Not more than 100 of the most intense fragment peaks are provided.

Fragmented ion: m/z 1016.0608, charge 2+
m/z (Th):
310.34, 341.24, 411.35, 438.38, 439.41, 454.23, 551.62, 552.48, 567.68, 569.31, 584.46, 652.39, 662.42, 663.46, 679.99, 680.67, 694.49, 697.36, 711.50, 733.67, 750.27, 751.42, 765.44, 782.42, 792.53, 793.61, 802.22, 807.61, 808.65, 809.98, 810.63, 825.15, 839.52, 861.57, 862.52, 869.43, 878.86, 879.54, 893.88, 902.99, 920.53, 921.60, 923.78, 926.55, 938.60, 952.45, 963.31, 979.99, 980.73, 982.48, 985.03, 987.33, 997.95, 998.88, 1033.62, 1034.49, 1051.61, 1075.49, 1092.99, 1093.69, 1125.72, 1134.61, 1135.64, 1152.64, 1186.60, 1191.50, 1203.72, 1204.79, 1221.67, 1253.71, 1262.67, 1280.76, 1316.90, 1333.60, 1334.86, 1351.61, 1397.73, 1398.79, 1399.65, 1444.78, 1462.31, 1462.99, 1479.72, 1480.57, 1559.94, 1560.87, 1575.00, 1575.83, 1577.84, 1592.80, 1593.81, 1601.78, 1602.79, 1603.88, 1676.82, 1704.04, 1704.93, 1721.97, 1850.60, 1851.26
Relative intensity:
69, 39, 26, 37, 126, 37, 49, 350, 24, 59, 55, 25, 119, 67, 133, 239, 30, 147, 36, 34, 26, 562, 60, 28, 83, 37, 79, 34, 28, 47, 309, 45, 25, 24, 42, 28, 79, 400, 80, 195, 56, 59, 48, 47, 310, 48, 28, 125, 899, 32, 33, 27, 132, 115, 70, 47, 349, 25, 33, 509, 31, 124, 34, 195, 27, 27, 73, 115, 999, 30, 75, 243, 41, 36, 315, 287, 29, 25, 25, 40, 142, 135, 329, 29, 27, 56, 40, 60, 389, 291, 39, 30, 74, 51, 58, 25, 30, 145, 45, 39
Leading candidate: IIGAVDQIQLTQAQLEER(+6) (0.99)
Monoisotopic mass: 2030.1103 Da | Error: -1.6 ppm | Bonds covered: 14 of 17 | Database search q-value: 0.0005 | Protein: Caveolae-associated protein 1 (Cavin1, O54724) | Position in protein: 63-80 | Precursor neutral mass: 2030.107 Da
Peaks accounted for:
1221.67	y10
980.73	y8
751.42	y6
1093.69	y9
879.54	y7
1577.84	y13
552.48	y4
1051.61	b10
1479.72	b14
1334.86	y11
938.60	b9
810.63	b8
1592.80	b15
1351.61	b13
1280.76	b12
680.67	y5 or b7-NH3
1152.64	b11
902.99	y16++
697.36	b7
1721.97	b16
1462.99	y12
439.41	y3
1134.61	b11-H2O
662.42	y5-H2O
1204.79	y10-NH3
792.53	b8-H2O
1262.67	b12-H2O
1203.72	y10-H2O
1033.62	b10-H2O
310.34	y2
1575.83	b15-NH3
921.60	b9-NH3
569.31	b6
1676.82	y14
1560.87	y13-NH3
920.53	b9-H2O
862.52	y7-NH3
1316.90	y11-H2O
1444.78	y12-H2O
1575.00	b15-H2O
1593.81	b15 iso1
454.23	b5
1704.93	b16-NH3
1480.57	b14 iso1
782.42	a8
1559.94	y13-H2O
1704.04	b16-H2O
861.57	y7-H2O

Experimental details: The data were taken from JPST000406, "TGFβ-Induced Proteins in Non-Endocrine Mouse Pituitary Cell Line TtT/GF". Source species: Mus musculus. Sample conditions: strain: TtT/GF; material: cultured cells; silac mix: vehicle (light) and SB431542 TGFβ receptor I inhibitor (heavy); fraction: fraction 4. Digest: trypsin. For these measurements the instrument was LTQ Orbitrap. Fragment tolerance: 0.5 m/z.